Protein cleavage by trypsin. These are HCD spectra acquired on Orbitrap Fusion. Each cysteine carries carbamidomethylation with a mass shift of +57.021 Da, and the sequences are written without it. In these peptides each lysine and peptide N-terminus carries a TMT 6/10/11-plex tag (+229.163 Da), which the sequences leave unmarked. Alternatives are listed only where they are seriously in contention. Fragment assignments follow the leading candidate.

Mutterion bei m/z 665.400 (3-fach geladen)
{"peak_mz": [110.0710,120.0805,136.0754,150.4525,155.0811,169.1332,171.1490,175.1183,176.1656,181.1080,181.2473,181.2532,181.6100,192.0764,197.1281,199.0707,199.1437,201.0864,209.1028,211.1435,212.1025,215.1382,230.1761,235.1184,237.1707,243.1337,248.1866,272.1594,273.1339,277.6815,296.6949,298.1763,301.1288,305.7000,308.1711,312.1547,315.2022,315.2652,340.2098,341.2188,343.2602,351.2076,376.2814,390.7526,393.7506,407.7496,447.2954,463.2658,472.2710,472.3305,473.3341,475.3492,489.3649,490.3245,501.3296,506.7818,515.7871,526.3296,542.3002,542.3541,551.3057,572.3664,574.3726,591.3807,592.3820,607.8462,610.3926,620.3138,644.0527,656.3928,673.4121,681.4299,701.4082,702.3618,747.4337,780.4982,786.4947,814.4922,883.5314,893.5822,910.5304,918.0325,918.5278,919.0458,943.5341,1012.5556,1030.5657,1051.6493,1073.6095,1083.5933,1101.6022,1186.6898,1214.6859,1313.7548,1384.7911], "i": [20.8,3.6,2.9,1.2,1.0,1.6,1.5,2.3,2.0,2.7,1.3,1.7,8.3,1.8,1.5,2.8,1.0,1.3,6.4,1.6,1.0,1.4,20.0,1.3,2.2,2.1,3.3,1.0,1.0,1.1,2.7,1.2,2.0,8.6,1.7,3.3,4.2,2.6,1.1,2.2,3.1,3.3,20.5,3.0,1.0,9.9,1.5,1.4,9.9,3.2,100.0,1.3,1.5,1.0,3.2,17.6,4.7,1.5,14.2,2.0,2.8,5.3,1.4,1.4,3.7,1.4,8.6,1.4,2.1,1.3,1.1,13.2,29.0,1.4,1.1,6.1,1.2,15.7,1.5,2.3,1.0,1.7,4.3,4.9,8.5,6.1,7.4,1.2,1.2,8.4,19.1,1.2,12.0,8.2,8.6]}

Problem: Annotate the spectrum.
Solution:
  376.2814 y1
  473.3341 y2
  237.1707 y2 2+
  610.3926 y3
  305.7000 y3 2+
  681.4299 y4
  341.2188 y4 2+
  780.4982 y5
  390.7526 y5 2+
  893.5822 y6
  447.2954 y6 2+
  1051.6493 y8
  526.3296 y8 2+
  747.4337 y12 2+
  343.2602 b1
  501.3296 b3
  572.3664 b4
  701.4082 b5
  814.4922 b6
  943.5341 b7
  1030.5657 b8
  1101.6022 b9
  1214.6859 b10
  1313.7548 b11
  1384.7911 b12
  592.3820 y3-H2O
  1012.5556 b8-H2O
  1083.5933 b9-H2O
  315.2652 a1
  673.4121 a5
  786.4947 a6
  1073.6095 a9
  1186.6898 a10
  181.1080 int(AH-CO)
  201.0864 int(AE)
  209.1028 int(AH)
  215.1382 int(EI-CO)
  235.1184 int(HP)
  243.1337 int(EI)
  308.1711 int(VAH)
  110.0710 imm(H)

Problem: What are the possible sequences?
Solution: LGTAEIESALVAHPK - very high, 99%

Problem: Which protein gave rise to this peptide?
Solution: Acetyl-coenzyme A synthetase (acs, Q8X5T5), residues 527 to 541.

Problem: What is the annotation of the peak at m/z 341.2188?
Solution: The ion y4 2+ accounts for m/z 341.2188: the last 4 residues (AHPK), charge 2+.